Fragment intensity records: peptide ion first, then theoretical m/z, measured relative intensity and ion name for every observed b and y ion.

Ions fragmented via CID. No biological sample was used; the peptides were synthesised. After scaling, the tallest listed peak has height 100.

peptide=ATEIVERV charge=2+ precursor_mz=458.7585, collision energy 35
• 173.092 / 17.00 = b2
• 251.653 / 4.00 = y4++
• 274.187 / 18.01 = y2
• 302.135 / 20.00 = b3
• 372.716 / 30.00 = y6++
• 400.219 / 100.00 = b7++
• 403.230 / 54.98 = y3
• 415.219 / 47.00 = b4
• 423.240 / 8.00 = y7++
• 502.298 / 87.99 = y4
• 514.287 / 28.00 = b5
• 615.382 / 50.98 = y5
• 643.330 / 8.00 = b6
• 744.425 / 47.00 = y6
• 799.431 / 27.00 = b7

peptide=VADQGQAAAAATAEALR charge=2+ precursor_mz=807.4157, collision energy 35
• 286.140 / 1.00 = b3
• 288.203 / 4.00 = y2
• 359.240 / 12.00 = y3
• 414.198 / 6.00 = b4
• 471.220 / 5.00 = b5
• 488.283 / 18.99 = y4
• 559.320 / 27.00 = y5
• 572.309 / 2.00 = y12++
• 599.278 / 18.01 = b6
• 600.820 / 3.00 = y13++
• 660.367 / 54.98 = y6
• 664.849 / 13.00 = y14++
• 670.315 / 27.00 = b7
• 722.363 / 21.00 = y15++
• 731.405 / 68.02 = y7
• 741.353 / 37.99 = b8
• 757.882 / 9.00 = y16++
• 802.442 / 37.99 = y8
• 812.390 / 3.00 = b9
• 873.479 / 100.00 = y9
• 883.427 / 29.00 = b10
• 944.516 / 85.99 = y10
• 954.464 / 26.00 = b11
• 1015.553 / 72.02 = y11
• 1055.512 / 9.00 = b12
• 1126.549 / 10.00 = b13
• 1143.612 / 15.00 = y12
• 1200.633 / 35.01 = y13
• 1255.591 / 10.00 = b14
• 1326.628 / 5.00 = b15
• 1328.692 / 2.00 = y14
• 1439.713 / 11.00 = b16

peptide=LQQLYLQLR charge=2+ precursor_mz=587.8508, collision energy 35
• 175.119 / 3.00 = y1
• 242.150 / 29.00 = b2
• 288.203 / 11.00 = y2
• 370.208 / 16.00 = b3
• 416.262 / 18.01 = y3
• 467.279 / 8.00 = y7++
• 483.293 / 18.99 = b4
• 529.346 / 26.00 = y4
• 531.309 / 6.00 = y8++
• 646.356 / 15.00 = b5
• 692.409 / 43.99 = y5
• 759.440 / 12.00 = b6
• 805.493 / 31.01 = y6
• 887.499 / 9.00 = b7
• 933.552 / 100.00 = y7
• 1000.583 / 7.00 = b8

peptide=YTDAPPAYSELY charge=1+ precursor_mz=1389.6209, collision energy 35
• 548.235 / 1.00 = b5
• 645.288 / 5.00 = b6
• 716.325 / 6.00 = b7
• 842.393 / 3.00 = y7
• 879.388 / 17.00 = b8
• 939.446 / 100.00 = y8
• 966.420 / 5.00 = b9
• 1010.483 / 9.00 = y9
• 1095.463 / 11.00 = b10
• 1125.510 / 2.00 = y10
• 1208.547 / 36.01 = b11

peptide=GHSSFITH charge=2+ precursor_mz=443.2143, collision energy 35
• 156.077 / 30.00 = y1
• 195.088 / 72.02 = b2
• 257.124 / 16.00 = y2
• 282.120 / 13.00 = b3
• 365.680 / 1.00 = b7++
• 369.152 / 3.00 = b4
• 370.208 / 6.00 = y3
• 414.704 / 8.00 = y7++
• 516.220 / 4.00 = b5
• 517.277 / 7.00 = y4
• 604.309 / 38.99 = y5
• 629.304 / 12.00 = b6
• 691.341 / 100.00 = y6
• 730.352 / 22.00 = b7

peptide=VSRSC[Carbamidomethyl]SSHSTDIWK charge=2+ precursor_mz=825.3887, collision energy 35
• 333.192 / 21.00 = y2
• 343.209 / 3.00 = b3
• 382.671 / 1.00 = b7++
• 430.241 / 2.00 = b4
• 446.276 / 25.00 = y3
• 451.201 / 4.00 = b8++
• 494.717 / 5.00 = b9++
• 530.757 / 1.00 = y9++
• 545.241 / 5.00 = b10++
• 561.303 / 8.00 = y4
• 590.271 / 3.00 = b5
• 602.754 / 100.00 = b11++
• 610.772 / 2.00 = y10++
• 654.288 / 2.00 = y11++
• 659.296 / 54.00 = b12++
• 662.351 / 9.00 = y5
• 677.304 / 6.00 = b6
• 732.338 / 5.00 = y12++
• 749.383 / 15.00 = y6
• 752.336 / 58.98 = b13++
• 764.336 / 9.00 = b7
• 775.854 / 5.00 = y13++
• 886.442 / 6.00 = y7
• 901.394 / 23.00 = b8
• 973.474 / 4.00 = y8
• 988.427 / 10.00 = b9
• 1060.506 / 4.00 = y9
• 1089.474 / 6.00 = b10
• 1204.501 / 79.00 = b11
• 1220.536 / 1.00 = y10
• 1307.568 / 3.00 = y11
• 1317.585 / 52.98 = b12
• 1503.665 / 6.00 = b13

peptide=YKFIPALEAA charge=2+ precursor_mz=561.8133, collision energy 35
• 290.135 / 3.00 = y3
• 292.166 / 3.00 = b2
• 403.219 / 3.00 = y4
• 417.250 / 11.00 = b7++
• 439.234 / 2.00 = b3
• 474.256 / 3.00 = y5
• 481.771 / 25.00 = b8++
• 517.289 / 23.00 = b9++
• 552.318 / 100.00 = b4
• 571.309 / 79.98 = y6
• 649.371 / 3.00 = b5
• 684.393 / 2.00 = y7
• 720.408 / 4.00 = b6
• 831.461 / 4.00 = y8
• 833.492 / 14.00 = b7
• 962.535 / 15.00 = b8
• 1033.572 / 1.00 = b9